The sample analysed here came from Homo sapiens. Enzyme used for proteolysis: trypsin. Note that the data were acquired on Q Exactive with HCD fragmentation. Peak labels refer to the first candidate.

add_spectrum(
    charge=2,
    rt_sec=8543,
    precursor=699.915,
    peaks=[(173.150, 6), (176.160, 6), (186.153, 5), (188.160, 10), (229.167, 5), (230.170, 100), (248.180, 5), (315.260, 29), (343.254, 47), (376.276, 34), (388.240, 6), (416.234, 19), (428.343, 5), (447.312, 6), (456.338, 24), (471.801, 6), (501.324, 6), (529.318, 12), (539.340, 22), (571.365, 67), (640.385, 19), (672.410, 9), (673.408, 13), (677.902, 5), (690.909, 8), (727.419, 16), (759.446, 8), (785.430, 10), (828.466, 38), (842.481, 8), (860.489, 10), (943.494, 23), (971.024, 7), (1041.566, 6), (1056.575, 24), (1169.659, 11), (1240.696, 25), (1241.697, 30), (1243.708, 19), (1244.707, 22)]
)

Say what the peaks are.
{"y1 +K[TMT6plex]": 376.276, "y2 +Y": 539.340, "y3 +T": 640.385, "y4 +S": 727.419, "y5 +T": 828.466, "y6 +D": 943.494, "y7 +L": 1056.575, "b1 +[TMT6plex]-L": 343.254, "b2 +L": 456.338, "b3 +D": 571.365, "b4 +T": 672.410, "b5 +S": 759.446, "b6 +T": 860.489, "b6-H2O": 842.481, "a1": 315.260, "a2": 428.343, "precursor-H2O 2+": 690.909, "intact tag": 230.170}

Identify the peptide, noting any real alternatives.
[TMT6plex]-LLDTSTYK[TMT6plex], near certain, 99%

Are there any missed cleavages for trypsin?
Count: 0.